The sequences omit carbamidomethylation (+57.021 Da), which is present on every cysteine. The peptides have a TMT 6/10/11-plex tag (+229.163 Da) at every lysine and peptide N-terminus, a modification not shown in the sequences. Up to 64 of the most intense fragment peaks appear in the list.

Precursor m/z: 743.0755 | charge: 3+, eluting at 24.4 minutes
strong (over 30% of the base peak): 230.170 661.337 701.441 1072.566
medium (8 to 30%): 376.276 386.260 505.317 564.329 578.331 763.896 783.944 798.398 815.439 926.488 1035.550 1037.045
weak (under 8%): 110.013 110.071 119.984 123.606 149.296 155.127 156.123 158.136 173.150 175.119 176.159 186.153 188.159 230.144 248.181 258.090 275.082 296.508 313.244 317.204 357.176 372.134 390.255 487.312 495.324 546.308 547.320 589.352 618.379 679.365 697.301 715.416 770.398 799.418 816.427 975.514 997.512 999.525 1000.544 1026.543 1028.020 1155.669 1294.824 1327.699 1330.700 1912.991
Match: STQDHKPCNPVEK (99%)
Chemical formula: C87[13C]12H162N23[15N]3O29S
Precursor error: +0.5 ppm
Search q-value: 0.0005
From protein: Protein phosphatase 1B (Ppm1b, P36993)
Protein positions: 165-177
Species: Mus musculus
Neutral mass: 2226.205 Da
Specificity: one end was not made by the enzyme
Ion assignments:
110.071	Imm-H
230.170	whole tag
258.090	int. PC
275.082	int. CN
317.204	b1
372.134	int. PCN
376.276	y1
390.255	a2
487.312	y2-H2O
495.324	int. HK
505.317	y2
546.308	b3
578.331	b6++
661.337	b4
697.301	int. PCNPVE
701.441	y4
715.416	y8++
763.896	b9++
770.398	a5
783.944	y9++
798.398	b5
926.488	b12++
975.514	y6
1072.566	y7
1155.669	b6

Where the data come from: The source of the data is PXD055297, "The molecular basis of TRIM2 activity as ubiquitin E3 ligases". Species listed for the study: Homo sapiens and Mus musculus. Sample conditions: method: TMT isobaric labelling, high pH reversed-phase fractionation, nanoLC-MS/MS DDA; fraction: fraction 11. The protease used was trypsin. Dissociation method: HCD.